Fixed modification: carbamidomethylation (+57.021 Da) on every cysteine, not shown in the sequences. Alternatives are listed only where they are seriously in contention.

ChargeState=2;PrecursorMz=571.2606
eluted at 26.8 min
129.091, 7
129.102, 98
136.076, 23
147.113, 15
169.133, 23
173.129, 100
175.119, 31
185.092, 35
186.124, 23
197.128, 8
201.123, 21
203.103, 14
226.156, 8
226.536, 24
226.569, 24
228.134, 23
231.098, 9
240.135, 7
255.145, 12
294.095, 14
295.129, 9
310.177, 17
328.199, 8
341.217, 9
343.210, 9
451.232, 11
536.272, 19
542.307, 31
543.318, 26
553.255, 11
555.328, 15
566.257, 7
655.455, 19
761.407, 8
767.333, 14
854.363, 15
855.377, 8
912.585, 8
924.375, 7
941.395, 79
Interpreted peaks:
175.119 → y1+
451.232 → y3+
566.257 → y4+
767.333 → y6+
854.363 → y7+
941.395 → y8+
201.123 → b2+
924.375 → y8-NH3+
173.129 → a2+
Proposed peptide: SLSSSNDFER (high, 99%)
Chemical formula: C46H72N14O20
Mass error: +1.7 ppm
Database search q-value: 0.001
Peptide ends: one end was not made by the enzyme

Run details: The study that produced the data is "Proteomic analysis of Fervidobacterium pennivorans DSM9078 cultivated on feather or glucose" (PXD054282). Species: Fervidobacterium pennivorans DSM 9078. Experimental condition: strain: DSM 9078; genome: CP003260. Proteolysis was carried out with trypsin. Instrument of acquisition: Orbitrap Exploris 480.